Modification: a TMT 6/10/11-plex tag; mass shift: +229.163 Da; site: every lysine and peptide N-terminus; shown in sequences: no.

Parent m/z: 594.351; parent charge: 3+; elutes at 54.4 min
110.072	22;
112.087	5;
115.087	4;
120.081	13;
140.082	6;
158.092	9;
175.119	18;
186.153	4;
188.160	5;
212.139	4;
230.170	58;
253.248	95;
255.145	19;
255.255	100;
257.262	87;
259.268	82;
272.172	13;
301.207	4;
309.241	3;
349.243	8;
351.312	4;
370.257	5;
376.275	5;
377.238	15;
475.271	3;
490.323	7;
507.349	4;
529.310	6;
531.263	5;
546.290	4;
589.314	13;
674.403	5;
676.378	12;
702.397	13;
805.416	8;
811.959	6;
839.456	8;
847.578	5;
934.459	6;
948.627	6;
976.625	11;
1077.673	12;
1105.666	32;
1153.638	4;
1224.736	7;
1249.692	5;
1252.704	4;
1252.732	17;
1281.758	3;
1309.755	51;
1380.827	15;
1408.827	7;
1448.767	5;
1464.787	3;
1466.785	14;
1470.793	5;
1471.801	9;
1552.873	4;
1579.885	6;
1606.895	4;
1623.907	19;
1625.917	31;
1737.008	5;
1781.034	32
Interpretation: FLKEEFGVTPR
Estimated confidence: 0.99
Runners-up: n/a
Mods: only the fixed ones | Calculated monoisotopic mass: 1780.0289 Da | Bonds covered: 10 of 10 | Observed mass: 1780.031 Da | Order not shown by the fragments: none
Peak annotations: [(230.17, "intact tag"), (1309.76, "b7"), (1781.03, "precursor"), (1105.67, "b5"), (255.15, "y2-NH3"), (175.12, "y1"), (1252.73, "b6"), (377.24, "b1"), (1380.83, "a8"), (120.08, "immonium F"), (272.17, "y2"), (676.38, "y6"), (1077.67, "a5"), (976.63, "b4"), (158.09, "y1-NH3"), (349.24, "a1"), (805.42, "y7"), (1408.83, "b8"), (1224.74, "a6"), (490.32, "b2"), (934.46, "y8"), (529.31, "y5"), (948.63, "a4"), (112.09, "immonium R-NH3"), (847.58, "b3"), (1281.76, "a7")]

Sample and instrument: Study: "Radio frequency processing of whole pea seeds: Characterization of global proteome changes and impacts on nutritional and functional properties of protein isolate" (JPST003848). The sample was prepared from Lathyrus oleraceus subsp. oleraceus. Experimental condition: material: seed protein isolate. Proteolysis was carried out with trypsin. Analysis was carried out on Q Exactive.